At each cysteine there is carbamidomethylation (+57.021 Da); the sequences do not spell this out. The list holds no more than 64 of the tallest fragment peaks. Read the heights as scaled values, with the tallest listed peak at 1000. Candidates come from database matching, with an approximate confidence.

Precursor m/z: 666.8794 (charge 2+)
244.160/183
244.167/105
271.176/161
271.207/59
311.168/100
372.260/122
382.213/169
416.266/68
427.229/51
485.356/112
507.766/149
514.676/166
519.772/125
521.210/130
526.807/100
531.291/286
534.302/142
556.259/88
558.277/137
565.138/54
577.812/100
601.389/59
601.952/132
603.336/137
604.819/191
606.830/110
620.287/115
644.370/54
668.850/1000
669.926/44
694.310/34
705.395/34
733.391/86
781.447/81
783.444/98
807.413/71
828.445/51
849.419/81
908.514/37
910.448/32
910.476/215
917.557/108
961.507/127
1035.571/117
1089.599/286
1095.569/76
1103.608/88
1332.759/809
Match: KTFQDIDLKPK
Probability correct: 0.90
Modified residues: none
Elemental formula: C61H101N15O18
Matched intensity: 24%
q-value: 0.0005
Protein match: Arginine--tRNA ligase (argS, Q57DN0)
Protein positions: 13-23
Assigned peaks:
244.167 → y2
372.260 → y3
705.395 → a6
733.391 → b6
961.507 → b8
1089.599 → b9
1103.608 → y9
1332.759 → parent

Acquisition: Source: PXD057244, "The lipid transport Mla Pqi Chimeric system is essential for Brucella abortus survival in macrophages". In terms of species, the sample is from Brucella abortus. Experimental condition: material: cell lysate; extract: Strep-tag affinity pull-down of MpcA (MagStrep XT beads). The protease here was trypsin. Measured on timsTOF Pro.